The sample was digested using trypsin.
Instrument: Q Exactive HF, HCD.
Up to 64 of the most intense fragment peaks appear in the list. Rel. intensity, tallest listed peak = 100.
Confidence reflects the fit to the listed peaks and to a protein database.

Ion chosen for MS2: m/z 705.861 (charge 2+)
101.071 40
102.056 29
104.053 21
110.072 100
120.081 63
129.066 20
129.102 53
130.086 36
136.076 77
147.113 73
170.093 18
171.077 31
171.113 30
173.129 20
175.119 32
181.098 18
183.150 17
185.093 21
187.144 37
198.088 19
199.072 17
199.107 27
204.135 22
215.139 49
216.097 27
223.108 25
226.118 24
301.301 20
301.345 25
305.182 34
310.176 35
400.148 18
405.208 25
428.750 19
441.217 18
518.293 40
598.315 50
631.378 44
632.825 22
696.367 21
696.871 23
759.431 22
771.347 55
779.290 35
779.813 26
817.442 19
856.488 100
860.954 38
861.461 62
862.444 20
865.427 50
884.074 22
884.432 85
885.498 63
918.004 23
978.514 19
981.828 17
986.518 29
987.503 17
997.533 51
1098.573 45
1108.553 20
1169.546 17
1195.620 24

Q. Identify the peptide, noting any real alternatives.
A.
1) AGSPTLLNCLMYK (99%)

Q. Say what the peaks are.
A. 101.071 = a2, 104.053 = immonium M, 129.066 = b2, 129.102 = y1-H2O, 130.086 = y1-NH3, 136.076 = immonium Y, 147.113 = y1, 198.088 = b3-H2O, 216.097 = b3, 310.176 = y2, 441.217 = y3, 598.315 = y10++, 632.825 = y11-H2O++, 771.347 = y6, 884.432 = y7, 997.533 = y8, 1098.573 = y9, 1195.620 = y10

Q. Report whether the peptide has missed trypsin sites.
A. None present.